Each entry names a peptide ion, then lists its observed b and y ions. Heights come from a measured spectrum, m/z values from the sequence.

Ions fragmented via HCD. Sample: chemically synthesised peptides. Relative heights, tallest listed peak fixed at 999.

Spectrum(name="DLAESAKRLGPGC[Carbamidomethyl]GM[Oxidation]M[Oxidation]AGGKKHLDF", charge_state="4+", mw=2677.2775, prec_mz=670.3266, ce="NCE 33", masses=np.array([166.086, 229.118, 281.113, 300.155, 394.197, 422.737, 429.198, 436.235, 451.248, 471.570, 486.767, 516.230, 520.582, 531.256, 546.579, 560.284, 569.814, 659.351, 662.313, 678.340, 698.013, 706.851, 715.362, 721.692, 750.703, 762.370, 780.369, 793.717, 800.064, 817.396, 819.365, 844.468, 901.489, 972.526, 1041.569, 1119.562]), heights=np.array([172, 999, 173, 284, 24, 14, 42, 19, 40, 15, 39, 11, 22, 155, 14, 47, 9, 94, 42, 21, 32, 131, 27, 39, 149, 69, 72, 120, 18, 198, 25, 33, 115, 59, 13, 14]), ann=["y1", "b2", "y2", "b3", "y3", "y7^2", "b4", "b8^2", "y8^2", "b14^3", "y9^2", "b5", "b15^3", "y4", "y15^3", "y10^2", "b11^2", "y5", "y12^2", "b13^2", "y19^3", "b14^2", "b7", "y20^3", "y21^3", "b22^3", "b15^2", "y22^3", "b23^3", "y23^3", "y15^2", "y7", "y8", "y9", "b10", "y10"])

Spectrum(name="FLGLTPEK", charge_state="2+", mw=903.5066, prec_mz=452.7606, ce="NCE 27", masses=np.array([147.113, 261.160, 276.155, 318.181, 373.208, 379.226, 431.265, 474.256, 532.313, 587.340, 629.366, 644.361, 757.445]), heights=np.array([19, 171, 9, 44, 278, 22, 2, 83, 3, 28, 1, 999, 134]), ann=["y1", "b2", "y2", "b3", "y3", "y7^2", "b4", "y4", "b5", "y5", "b6", "y6", "y7"])

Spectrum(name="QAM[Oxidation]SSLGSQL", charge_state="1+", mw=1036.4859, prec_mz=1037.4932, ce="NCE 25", masses=np.array([200.103, 260.160, 347.138, 347.193, 404.214, 434.170, 517.298, 521.202, 604.330, 634.286, 778.340, 838.398, 906.399, 909.435]), heights=np.array([31, 92, 152, 52, 113, 194, 532, 416, 352, 730, 617, 501, 999, 81]), ann=["b2", "y2", "b3", "y3", "y4", "b4", "y5", "b5", "y6", "b6", "b8", "y8", "b9", "y9"])

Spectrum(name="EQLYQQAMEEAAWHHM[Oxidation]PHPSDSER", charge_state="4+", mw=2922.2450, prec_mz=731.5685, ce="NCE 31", masses=np.array([175.119, 258.108, 345.656, 371.193, 391.194, 414.186, 449.195, 536.230, 558.579, 593.253, 601.594, 604.759, 644.608, 673.289, 688.288, 690.305, 711.967, 754.653, 766.328, 797.339, 801.847, 837.366, 851.694, 901.887, 924.417, 966.408, 1000.425, 1031.928, 1067.447, 1131.476]), heights=np.array([306, 999, 147, 384, 282, 95, 58, 125, 80, 70, 160, 320, 145, 439, 306, 534, 630, 340, 218, 202, 238, 360, 282, 202, 440, 364, 216, 348, 325, 191]), ann=["y1", "b2", "y6^2", "b3", "y3", "y7^2", "y11^3", "y9^2", "y14^3", "y5", "y15^3", "y10^2", "y16^3", "y11^2", "y17^3", "y6", "y18^3", "y19^3", "y12^2", "y20^3", "y13^2", "y14^2", "y21^3", "y15^2", "y8", "y16^2", "b16^2", "y17^2", "y18^2", "y19^2"])

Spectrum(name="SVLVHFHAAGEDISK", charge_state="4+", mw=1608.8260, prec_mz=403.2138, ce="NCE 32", masses=np.array([147.113, 187.108, 234.145, 300.192, 347.229, 404.532, 410.727, 446.245, 462.256, 464.230, 510.275, 537.764, 606.294, 648.320, 655.828, 719.357, 790.394, 927.453]), heights=np.array([477, 390, 999, 113, 251, 100, 120, 81, 250, 86, 51, 69, 199, 334, 121, 224, 185, 228]), ann=["y1", "b2", "y2", "b3", "y3", "y11^3", "b7^2", "b8^2", "y4", "y9^2", "b10^2", "y10^2", "y11^2", "y6", "y12^2", "y7", "y8", "y9"])

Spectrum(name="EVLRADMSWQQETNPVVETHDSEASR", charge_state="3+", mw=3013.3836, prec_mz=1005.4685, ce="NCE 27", masses=np.array([175.119, 401.178, 549.263, 565.757, 663.818, 684.367, 737.343, 771.363, 787.867, 801.349, 815.408, 893.415, 902.440, 1031.439, 1088.519, 1130.507, 1216.578, 1326.628, 1440.671, 1443.178, 1688.770]), heights=np.array([247, 164, 193, 196, 817, 138, 147, 165, 194, 355, 281, 160, 230, 529, 252, 531, 374, 999, 202, 179, 313]), ann=["y1", "y7^2", "y5", "y10^2", "y12^2", "b6", "b12^2", "y14^2", "b13^2", "y7", "b7", "b15^2", "b8", "y9", "b9", "y10", "b10", "y12", "y13", "y25^2", "b14"])

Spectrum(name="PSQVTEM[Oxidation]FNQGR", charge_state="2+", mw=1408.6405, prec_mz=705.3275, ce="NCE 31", masses=np.array([175.119, 185.092, 232.140, 313.151, 360.199, 412.219, 474.242, 549.256, 613.285, 621.310, 642.309, 656.801, 768.346, 897.388, 998.436, 1097.504, 1225.563, 1312.595]), heights=np.array([189, 257, 173, 619, 81, 348, 137, 93, 69, 229, 97, 131, 214, 296, 999, 380, 124, 207]), ann=["y1", "b2", "y2", "b3", "y3", "b4", "y4", "y9^2", "y10^2", "y5", "b6", "y11^2", "y6", "y7", "y8", "y9", "y10", "y11"])